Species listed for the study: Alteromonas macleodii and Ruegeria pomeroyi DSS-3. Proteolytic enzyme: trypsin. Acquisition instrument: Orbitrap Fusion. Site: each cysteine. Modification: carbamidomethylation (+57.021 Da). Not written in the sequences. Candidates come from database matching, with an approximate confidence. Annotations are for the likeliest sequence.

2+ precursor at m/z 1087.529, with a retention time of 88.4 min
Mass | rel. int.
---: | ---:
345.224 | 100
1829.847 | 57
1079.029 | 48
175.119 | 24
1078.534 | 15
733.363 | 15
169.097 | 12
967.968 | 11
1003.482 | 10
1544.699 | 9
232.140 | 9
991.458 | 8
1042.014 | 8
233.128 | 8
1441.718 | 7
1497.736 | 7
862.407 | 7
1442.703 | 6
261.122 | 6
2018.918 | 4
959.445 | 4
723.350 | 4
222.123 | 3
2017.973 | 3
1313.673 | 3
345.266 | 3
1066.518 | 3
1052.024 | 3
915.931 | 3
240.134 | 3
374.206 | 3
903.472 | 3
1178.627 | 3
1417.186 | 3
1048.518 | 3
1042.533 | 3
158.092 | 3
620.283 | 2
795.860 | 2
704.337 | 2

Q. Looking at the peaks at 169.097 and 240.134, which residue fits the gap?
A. It works out to 71.037, which fits alanine (A) (residue mass 71.037).

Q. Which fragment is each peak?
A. 175.119 y1 +R, 232.140 y2 +G, 345.224 y3 +L, 620.283 y5 +CD, 733.363 y6 +L, 862.407 y7 +E, 991.458 y8 +E, 967.968 y16++, 1003.482 y17++ +A, 1052.024 y18++ +P, 169.097 b2 +AP, 240.134 b3 +A, 1441.718 b13, 1829.847 b16 +LCD, 158.092 y1-NH3, 1544.699 y13-NH3, 222.123 b3-H2O, 1078.534 parent-H2O++, 1079.029 parent-NH3++, 233.128 internal PY-CO, 261.122 internal PY, 374.206 internal PYL

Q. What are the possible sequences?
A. APAPYLSQAQREELCDLGR (prob. 90%)

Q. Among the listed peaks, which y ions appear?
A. y1, y2, y3, y5, y6, y7, y8, y16, y17 and y18.

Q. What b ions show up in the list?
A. b2, b3, b13 and b16.

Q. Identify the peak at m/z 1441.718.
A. The peak at m/z 1441.718 is the ion b13, which here means the first 13 residues (APAPYLSQAQREE), charge 1+.